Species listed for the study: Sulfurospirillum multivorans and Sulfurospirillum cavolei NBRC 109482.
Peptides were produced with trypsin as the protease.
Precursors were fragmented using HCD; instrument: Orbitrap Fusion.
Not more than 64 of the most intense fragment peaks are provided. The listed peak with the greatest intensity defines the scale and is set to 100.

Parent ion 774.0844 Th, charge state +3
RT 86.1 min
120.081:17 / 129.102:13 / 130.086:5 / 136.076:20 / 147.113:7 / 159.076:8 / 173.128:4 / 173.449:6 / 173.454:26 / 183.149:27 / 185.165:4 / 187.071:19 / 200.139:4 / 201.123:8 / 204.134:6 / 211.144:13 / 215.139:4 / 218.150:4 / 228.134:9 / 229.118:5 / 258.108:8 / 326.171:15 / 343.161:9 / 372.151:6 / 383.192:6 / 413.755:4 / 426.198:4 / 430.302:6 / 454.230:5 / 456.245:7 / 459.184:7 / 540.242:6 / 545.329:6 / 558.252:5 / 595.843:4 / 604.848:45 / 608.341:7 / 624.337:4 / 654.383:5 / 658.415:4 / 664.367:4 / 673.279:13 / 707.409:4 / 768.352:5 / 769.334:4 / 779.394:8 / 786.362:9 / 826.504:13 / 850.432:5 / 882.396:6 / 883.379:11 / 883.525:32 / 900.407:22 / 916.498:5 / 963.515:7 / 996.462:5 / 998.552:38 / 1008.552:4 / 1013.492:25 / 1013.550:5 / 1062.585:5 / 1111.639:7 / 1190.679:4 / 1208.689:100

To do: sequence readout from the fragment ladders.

Precursor: m/z 774.0844; charge: 3+; neutral mass: 2319.231 Da.

y series | from C-terminus | start H2O + H+ (19.018):
y1 147.113: +128.095 = K
y ion 430.302: +283.189 = a gap that this step does not resolve
y ion 545.329: +115.027 = D
y ion 658.415: +113.086 = L/I
y ion 826.504: +168.089 = a gap, perhaps A + P
y ion 883.525: +57.021 = G
y ion 998.552: +115.027 = D
y ion 1111.639: +113.087 = L/I
y ion 1208.689: +97.050 = P
End of the y ladder to MH+: 1111.55 = a gap that this step does not resolve

The b ions, taken from the N-terminus, build up from a proton (1.007):
b ion 187.071: +186.064 = a gap, perhaps W, or A + D, or E + G
b ion 258.108: +71.037 = A
b ion 372.151: +114.043 = N
b ion 459.184: +87.033 = S
b ion 558.252: +99.068 = V
b ion 673.279: +115.027 = D
b ion 786.362: +113.083 = L/I
b ion 900.407: +114.045 = N
b ion 1013.492: +113.085 = L/I

Given the precursor mass, the b ion at 1013.492 and the y ion at 1208.689 break bonds that are 99.06 apart: V

Partial sequence: <186.064>ANSVDLNLVPLDG<168.089>LD<283.189>K. L stands for leucine or isoleucine, which have the same mass.

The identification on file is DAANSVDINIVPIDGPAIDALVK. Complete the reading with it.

186.064: DA, 186.064 by calculation
168.089: PA, 168.090 by calculation
283.189: ALV, 283.190 by calculation
Calculated mass 2319.232 Da; observed 2319.231 Da.

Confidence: 99%
Peak annotations:
- 1208.689: y12
- 604.848: y12^2+
- 998.552: y10
- 883.525: y9
- 183.149: PI-CO internal
- 1013.492: b10
- 900.407: b9
- 187.071: b2
- 326.171: PID internal
- 129.102: y1-H2O
- 211.144: PI internal
- 673.279: b7
- 826.504: y8
- 883.379: b9-NH3
- 343.161: DIN internal
- 228.134: IN internal
- 786.362: b8
- 159.076: a2
- 201.123: DI-CO internal
- 258.108: b3
- 147.113: y1
- 1111.639: y11
- 459.184: b5
- 456.245: DINI internal
- 882.396: b9-H2O
- 372.151: b4
- 430.302: y4
- 545.329: y5
- 540.242: b6-H2O
- 383.192: PIDG internal
- 229.118: DI internal
- 558.252: b6
- 130.086: y1-NH3
- 768.352: b8-H2O
- 654.383: y13^2+
- 996.462: b10-NH3
- 1190.679: y12-H2O
- 200.139: IN-CO internal
- 595.843: y12-H2O^2+
- 413.755: y8^2+
- 658.415: y6
- 769.334: b8-NH3